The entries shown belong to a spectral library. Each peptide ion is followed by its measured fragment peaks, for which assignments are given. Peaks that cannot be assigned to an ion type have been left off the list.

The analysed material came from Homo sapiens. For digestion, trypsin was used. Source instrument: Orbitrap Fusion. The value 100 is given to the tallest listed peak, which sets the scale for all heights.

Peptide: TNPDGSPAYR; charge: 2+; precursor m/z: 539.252
(175.118 : 4) y1
(199.070 : 2) b2-NH3
(213.086 : 3) internal PD
(216.096 : 7) b2
(338.180 : 2) y2
(422.701 : 2) y8-H2O++
(506.269 : 13) y4
(593.306 : 2) y5
(650.324 : 22) y6
(765.351 : 20) y7
(845.387 : 2) y8-NH3
(862.404 : 100) y8
Probability correct: 0.99

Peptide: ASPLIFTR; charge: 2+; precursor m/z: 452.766
(131.081 : 6) a2
(159.076 : 5) b2
(175.118 : 12) y1
(183.148 : 19) internal PL-CO
(185.090 : 3) internal SP
(211.142 : 14) internal PL
(238.114 : 3) b3-H2O
(423.233 : 26) y3
(536.318 : 86) y4
(649.400 : 60) y5
(746.455 : 100) y6
Probability correct: 0.99

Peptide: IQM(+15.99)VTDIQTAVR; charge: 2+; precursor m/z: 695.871
(175.119 : 6) y1
(225.122 : 8) b2-NH3
(242.149 : 25) b2
(345.226 : 5) y3
(389.185 : 13) b3
(446.272 : 9) y4
(574.329 : 16) y5
(663.876 : 7) precursor-CH4SO++
(687.417 : 25) y6
(802.439 : 37) y7
(903.487 : 100) y8
(1002.556 : 74) y9
(1085.596 : 66) y10-CH4SO
(1149.588 : 82) y10
(1259.641 : 36) y11-H2O
Probability correct: 0.99